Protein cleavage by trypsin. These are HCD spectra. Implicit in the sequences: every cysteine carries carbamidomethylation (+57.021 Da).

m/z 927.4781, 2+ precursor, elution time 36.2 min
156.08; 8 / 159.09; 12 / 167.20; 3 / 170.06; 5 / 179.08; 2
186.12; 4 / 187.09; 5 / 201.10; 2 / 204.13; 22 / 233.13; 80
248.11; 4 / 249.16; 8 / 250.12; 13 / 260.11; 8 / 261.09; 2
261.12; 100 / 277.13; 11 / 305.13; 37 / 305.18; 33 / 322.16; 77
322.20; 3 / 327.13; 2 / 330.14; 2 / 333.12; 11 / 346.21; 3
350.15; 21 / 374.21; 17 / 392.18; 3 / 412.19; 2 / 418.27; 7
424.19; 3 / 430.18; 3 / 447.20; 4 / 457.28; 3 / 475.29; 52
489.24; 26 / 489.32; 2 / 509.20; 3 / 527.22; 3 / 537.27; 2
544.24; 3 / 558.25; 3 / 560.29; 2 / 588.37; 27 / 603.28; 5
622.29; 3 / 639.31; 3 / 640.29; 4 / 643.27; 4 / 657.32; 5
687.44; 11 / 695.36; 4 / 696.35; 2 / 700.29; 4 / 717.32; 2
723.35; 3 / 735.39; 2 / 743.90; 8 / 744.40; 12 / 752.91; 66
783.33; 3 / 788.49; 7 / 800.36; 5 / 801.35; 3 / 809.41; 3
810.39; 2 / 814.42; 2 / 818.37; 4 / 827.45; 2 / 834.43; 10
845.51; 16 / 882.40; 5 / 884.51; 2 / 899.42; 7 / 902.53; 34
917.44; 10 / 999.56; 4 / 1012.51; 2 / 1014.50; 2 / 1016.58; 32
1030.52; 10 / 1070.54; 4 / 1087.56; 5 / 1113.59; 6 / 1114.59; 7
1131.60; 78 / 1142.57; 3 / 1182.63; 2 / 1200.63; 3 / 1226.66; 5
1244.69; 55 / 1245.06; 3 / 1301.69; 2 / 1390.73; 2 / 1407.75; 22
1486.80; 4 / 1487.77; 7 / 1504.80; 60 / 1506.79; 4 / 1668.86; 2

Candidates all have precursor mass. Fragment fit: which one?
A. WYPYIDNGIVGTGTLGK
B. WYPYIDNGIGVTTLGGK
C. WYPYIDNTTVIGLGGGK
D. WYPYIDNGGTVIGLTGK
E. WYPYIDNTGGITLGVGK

Option D: WYPYIDNGGTVIGLTGK. Matched fragment ions of the b and y series: 15 for A, 14 for B, 12 for C, 19 for D and 13 for E.

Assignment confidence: 99%
Identified fragments: 159.09 = imm. W, 186.12 = y2-H2O, 204.13 = y2, 233.13 = internal YP-CO, 261.12 = internal YP, 305.18 = y3, 322.16 = a2, 330.14 = internal NGGT, 350.15 = b2, 374.21 = internal PYI, 392.18 = internal YID, 418.27 = y4, 424.19 = internal YPY, 447.20 = b3, 457.28 = y5-H2O, 475.29 = y5, 489.24 = internal PYID, 588.37 = y6, 603.28 = internal PYIDN, 687.44 = y7, 723.35 = b5, 743.90 = y15-H2O++, 744.40 = y15-NH3++, 752.91 = y15++, 788.49 = y8, 834.43 = y16++, 845.51 = y9, 902.53 = y10, 1016.58 = y11, 1113.59 = y12-H2O, 1114.59 = y12-NH3, 1131.60 = y12, 1244.69 = y13, 1390.73 = y14-NH3, 1407.75 = y14, 1486.80 = y15-H2O, 1487.77 = y15-NH3, 1504.80 = y15